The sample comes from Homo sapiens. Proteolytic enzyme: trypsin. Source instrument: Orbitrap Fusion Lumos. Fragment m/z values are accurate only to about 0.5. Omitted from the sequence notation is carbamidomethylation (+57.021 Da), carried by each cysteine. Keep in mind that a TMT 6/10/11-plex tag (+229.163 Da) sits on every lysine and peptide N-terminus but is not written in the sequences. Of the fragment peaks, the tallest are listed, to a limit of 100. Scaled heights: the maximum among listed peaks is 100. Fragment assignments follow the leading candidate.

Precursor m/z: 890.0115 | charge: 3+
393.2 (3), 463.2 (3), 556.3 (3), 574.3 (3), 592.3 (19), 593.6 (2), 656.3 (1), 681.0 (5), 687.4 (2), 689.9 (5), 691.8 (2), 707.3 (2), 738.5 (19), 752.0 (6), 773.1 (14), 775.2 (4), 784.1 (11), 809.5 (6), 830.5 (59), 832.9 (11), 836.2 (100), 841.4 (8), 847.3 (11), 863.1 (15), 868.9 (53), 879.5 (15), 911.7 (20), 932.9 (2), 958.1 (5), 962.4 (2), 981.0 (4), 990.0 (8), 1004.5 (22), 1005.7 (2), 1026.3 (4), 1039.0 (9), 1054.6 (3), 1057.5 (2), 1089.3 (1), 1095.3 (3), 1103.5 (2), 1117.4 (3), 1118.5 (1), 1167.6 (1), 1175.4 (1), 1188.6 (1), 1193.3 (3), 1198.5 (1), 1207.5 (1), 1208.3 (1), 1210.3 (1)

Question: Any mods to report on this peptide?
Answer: Yes. Modification(s): phosphorylation on S11 and oxidation on M14.

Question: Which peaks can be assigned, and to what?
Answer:
463.2 y(3)+
592.3 y(4)+
707.3 y(5)+
1026.3 y(8)+
1193.3 y(9)+
832.9 y(13)++
393.2 b(1)+
556.3 b(2)+
687.4 b(3)+
1004.5 b(6)+
1117.4 b(7)+
681.0 b(9)++
738.5 b(10)++
879.5 b(12)++
1039.0 b(15)++
574.3 y(4)-H2O+
836.2 y(6)-H2O+
1095.3 y(9)-H3PO4+
784.1 y(13)-H3PO4++
841.4 y(14)-H3PO4++
773.1 b(11)-H3PO4++
830.5 b(12)-H3PO4++
990.0 b(15)-H3PO4++
1054.6 b(16)-H3PO4++

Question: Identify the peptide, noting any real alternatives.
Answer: YYMSDDISRDS[Phospho]DGM[Oxidation]DEQCR
Estimated confidence: 0.98
Other possibilities: nothing close

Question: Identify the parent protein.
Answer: Transcriptional regulator ATRX (ATRX, P46100), residues 203 to 221.

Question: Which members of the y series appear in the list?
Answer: y3, y4, y5, y8, y9 and y13.